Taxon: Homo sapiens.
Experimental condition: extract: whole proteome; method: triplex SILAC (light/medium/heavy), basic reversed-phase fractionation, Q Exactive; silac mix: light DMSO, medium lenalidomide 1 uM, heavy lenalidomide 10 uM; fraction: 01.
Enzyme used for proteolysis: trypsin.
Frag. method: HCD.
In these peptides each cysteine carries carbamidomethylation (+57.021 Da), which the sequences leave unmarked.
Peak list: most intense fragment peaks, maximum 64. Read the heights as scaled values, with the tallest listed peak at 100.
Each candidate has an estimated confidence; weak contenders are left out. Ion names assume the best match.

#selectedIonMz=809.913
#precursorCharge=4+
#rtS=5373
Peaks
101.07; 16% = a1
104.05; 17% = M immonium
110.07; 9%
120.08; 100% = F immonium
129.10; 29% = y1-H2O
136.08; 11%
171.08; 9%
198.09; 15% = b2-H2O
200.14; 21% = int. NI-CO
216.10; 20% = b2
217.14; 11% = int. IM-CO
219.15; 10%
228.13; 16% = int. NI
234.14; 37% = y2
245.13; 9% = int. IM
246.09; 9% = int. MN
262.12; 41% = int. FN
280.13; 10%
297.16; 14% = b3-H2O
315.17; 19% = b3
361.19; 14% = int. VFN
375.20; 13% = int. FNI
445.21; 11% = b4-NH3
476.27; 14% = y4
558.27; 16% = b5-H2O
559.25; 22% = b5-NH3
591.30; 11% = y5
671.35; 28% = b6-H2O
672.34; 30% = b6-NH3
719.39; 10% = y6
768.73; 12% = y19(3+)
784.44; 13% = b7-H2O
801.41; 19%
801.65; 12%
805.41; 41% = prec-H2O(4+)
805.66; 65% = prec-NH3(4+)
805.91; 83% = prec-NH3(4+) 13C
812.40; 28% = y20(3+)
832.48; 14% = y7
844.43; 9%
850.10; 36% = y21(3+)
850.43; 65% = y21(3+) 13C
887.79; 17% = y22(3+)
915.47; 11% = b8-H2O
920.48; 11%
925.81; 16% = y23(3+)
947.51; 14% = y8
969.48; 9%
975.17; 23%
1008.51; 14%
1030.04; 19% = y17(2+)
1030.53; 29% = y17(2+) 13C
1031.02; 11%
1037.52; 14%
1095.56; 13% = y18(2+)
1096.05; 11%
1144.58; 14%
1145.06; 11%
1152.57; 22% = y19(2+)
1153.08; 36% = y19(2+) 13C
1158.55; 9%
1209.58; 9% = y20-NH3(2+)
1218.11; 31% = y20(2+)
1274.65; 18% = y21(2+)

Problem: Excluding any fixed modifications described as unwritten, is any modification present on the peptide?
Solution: No, none to report.

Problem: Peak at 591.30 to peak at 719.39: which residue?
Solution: The peaks are 128.09 apart, matching lysine (K) with residue mass 128.09.

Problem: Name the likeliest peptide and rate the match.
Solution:
1) QSVFNIIMNMNEQNKQLEKDIKDLESK [99%]

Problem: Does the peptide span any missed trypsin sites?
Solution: The count is 3, after K15, K19 and K22.

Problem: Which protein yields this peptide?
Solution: Phosphatidylinositol-3,5-bisphosphate 3-phosphatase MTMR6 (MTMR6, Q9Y217), residues 510 to 536.

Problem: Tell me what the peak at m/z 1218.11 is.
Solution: m/z 1218.11 represents y20(2+), namely the last 20 residues (MNMNEQNKQLEKDIKDLESK), charge 2+.